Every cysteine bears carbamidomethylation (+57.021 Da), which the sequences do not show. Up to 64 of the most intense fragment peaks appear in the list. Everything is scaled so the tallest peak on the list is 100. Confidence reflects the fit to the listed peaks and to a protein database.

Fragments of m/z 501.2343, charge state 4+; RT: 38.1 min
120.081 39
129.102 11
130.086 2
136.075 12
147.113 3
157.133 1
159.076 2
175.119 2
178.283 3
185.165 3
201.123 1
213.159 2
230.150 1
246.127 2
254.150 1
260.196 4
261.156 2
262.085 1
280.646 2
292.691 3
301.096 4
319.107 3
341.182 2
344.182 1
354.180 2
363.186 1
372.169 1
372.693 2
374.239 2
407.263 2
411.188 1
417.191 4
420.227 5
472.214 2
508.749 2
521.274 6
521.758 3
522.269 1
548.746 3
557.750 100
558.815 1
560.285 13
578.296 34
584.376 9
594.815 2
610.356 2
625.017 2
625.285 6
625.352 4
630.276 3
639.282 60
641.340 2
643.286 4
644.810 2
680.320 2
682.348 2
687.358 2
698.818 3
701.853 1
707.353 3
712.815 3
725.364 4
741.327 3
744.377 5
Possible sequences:
- MREPEAREDYFGTCIK: 99%
Mods: only the fixed ones
Chemical formula: C85H132N24O28S2
Error: -0.2 ppm
Cleavages seen: 9 of 15
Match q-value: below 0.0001
Protein's organism: Homo sapiens
Observed mass: 2000.908 Da
Explained peaks: 120.081 [immonium F], 129.102 [y1-H2O], 130.086 [y1-NH3], 136.075 [immonium Y], 147.113 [y1], 159.076 [internal GT], 260.196 [y2], 262.085 [internal TC], 280.646 [y5-H2O++], 301.096 [internal GTC-H2O], 319.107 [internal GTC], 354.180 [y6-H2O++], 363.186 [y6++], 372.169 [b9+++], 417.191 [b3], 420.227 [y3], 472.214 [internal ARED], 521.274 [y4], 548.746 [b9-H2O++], 557.750 [b9++], 560.285 [y5-H2O], 578.296 [y5], 630.276 [b10-H2O++], 639.282 [b10++], 643.286 [b5], 680.320 [y11++], 707.353 [y6-H2O], 712.815 [b11++], 725.364 [y6], 741.327 [b12++]

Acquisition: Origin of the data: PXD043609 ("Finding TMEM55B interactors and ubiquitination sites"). Source organism: Homo sapiens. The study asks how the lysosomal protein TMEM55B coordinates cellular responses to oxidative stress. GFP-tagged TMEM55B (wild type or the PPXY-motif mutant P66A) was immunoprecipitated from U2OS cells treated with or without sodium arsenite, and the interactors and ubiquitination sites of TMEM55B were identified by mass spectrometry. Adenovirus-expressed TMEM55B-WT-GFP or P66A-GFP in U2OS cells, ±300 µM NaAsO2 for 2 h; GFP-Trap immunoprecipitation, SDS-PAGE gel bands, TCEP/chloroacetamide, chymotrypsin digestion; nanoLC (Ultimate 3000) on Orbitrap Fusion Lumos; Mascot/Proteome Discoverer label-free AUC. The instrument was Orbitrap Fusion Lumos, and the fragmentation method was HCD.